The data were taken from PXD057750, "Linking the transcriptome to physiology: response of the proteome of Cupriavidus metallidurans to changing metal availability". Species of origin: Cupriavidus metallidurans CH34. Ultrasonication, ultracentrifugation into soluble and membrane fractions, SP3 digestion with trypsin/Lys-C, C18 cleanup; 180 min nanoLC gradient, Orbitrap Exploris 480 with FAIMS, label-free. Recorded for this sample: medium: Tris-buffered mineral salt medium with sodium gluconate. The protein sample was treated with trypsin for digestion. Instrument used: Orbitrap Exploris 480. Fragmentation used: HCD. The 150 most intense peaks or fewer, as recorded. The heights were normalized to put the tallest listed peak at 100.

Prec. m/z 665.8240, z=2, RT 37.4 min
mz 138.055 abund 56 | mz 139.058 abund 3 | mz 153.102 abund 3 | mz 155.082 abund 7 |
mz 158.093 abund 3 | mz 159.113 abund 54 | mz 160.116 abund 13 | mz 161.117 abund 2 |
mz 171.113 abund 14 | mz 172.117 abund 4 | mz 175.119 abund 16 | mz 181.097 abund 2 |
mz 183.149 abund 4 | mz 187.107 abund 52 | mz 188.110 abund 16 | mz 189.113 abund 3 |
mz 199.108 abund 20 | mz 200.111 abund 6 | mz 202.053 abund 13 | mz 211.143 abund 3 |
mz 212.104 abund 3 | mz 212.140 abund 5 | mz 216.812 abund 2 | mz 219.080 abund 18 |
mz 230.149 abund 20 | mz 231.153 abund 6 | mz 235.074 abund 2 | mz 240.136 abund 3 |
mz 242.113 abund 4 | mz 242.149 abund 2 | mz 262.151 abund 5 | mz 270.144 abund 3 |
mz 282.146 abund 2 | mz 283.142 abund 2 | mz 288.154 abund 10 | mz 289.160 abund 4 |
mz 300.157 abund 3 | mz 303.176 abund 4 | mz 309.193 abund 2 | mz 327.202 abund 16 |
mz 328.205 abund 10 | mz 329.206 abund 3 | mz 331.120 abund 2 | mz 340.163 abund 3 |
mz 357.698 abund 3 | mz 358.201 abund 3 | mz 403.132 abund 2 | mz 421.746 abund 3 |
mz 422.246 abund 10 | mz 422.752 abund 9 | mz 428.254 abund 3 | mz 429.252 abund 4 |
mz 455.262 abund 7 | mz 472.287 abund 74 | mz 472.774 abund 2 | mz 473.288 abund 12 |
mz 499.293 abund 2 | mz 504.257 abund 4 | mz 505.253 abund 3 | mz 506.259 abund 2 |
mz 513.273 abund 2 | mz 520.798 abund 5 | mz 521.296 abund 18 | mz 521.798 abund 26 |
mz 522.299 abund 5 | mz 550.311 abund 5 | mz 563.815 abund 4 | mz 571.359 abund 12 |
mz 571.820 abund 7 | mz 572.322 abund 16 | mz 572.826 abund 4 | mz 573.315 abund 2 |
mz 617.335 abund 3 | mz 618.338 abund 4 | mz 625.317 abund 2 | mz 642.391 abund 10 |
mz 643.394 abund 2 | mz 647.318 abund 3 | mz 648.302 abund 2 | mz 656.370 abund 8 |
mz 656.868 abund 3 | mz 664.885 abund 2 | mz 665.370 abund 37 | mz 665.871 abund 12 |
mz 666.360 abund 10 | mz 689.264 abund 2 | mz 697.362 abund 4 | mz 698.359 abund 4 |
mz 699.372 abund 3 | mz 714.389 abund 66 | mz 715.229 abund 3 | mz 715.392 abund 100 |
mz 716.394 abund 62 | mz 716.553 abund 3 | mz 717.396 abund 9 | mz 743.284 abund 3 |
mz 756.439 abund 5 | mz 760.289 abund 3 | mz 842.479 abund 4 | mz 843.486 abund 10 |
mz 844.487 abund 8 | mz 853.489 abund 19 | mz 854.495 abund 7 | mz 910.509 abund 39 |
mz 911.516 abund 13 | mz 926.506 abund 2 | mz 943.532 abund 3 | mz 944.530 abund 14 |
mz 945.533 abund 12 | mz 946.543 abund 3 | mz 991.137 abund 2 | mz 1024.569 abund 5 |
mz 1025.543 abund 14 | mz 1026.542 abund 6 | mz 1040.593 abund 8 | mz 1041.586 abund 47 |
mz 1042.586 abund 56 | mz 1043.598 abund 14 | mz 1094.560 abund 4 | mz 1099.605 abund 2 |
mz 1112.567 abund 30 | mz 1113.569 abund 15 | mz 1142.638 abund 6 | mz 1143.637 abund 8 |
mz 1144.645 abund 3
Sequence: AM[Oxidation]SDGPNAVPLSR
ID confidence: 99%
Modifications: oxidation on M2; Elemental formula: C54H91N17O20S; Monoisotopic mass: 1329.6347 Da; Mass error: -0.9 ppm; Explained intensity: 24%; Source protein: 2-dehydro-3-deoxyphosphooctonate aldolase (kdsA, Q1LPI7); Taxon: Cupriavidus metallidurans; Neutral mass: 1329.633 Da
Identified fragments: 155.082 (b2-CH4SO), 158.093 (y1-NH3), 175.119 (y1), 219.080 (b2), 242.113 (b3-CH4SO), 262.151 (y2), 283.142 (int PNA), 340.163 (int GPNA), 403.132 (b4-H2O), 455.262 (y4-NH3), 472.287 (y4), 473.288 (y4 M+1), 513.273 (y10²⁺), 571.359 (y5), 642.391 (y6), 643.394 (y6 M+1), 689.264 (b7), 756.439 (y7), 760.289 (b8), 853.489 (y8), 854.495 (y8 M+1), 910.509 (y9), 911.516 (y9 M+1), 1025.543 (y10), 1026.542 (y10 M+1), 1094.560 (y11-H2O), 1112.567 (y11), 1113.569 (y11 M+1)